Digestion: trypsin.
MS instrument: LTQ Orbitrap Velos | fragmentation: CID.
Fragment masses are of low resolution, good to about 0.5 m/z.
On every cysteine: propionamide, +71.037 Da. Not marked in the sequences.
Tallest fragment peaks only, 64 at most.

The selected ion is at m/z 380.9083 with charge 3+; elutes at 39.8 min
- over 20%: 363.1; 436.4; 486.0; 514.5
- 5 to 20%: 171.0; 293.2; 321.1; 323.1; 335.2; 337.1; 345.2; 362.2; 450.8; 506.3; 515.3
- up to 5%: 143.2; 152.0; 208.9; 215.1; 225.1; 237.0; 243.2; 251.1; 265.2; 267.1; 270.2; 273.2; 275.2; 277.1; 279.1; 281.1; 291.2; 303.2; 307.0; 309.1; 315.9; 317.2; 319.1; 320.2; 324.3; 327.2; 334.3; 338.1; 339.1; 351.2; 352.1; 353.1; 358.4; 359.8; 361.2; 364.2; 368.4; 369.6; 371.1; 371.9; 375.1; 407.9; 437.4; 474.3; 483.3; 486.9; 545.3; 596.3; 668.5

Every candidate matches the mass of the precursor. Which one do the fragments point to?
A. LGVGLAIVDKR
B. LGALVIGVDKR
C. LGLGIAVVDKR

LGVGLAIVDKR, labeled A.

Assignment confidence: 0.99
Fragment assignments: 303.2 [y2 +KR], 407.9 [y7 2+], 436.4 [y8 2+ +G], 486.0 [y9 2+ +V], 514.5 [y10 2+ +G], 171.0 [b2 +LG]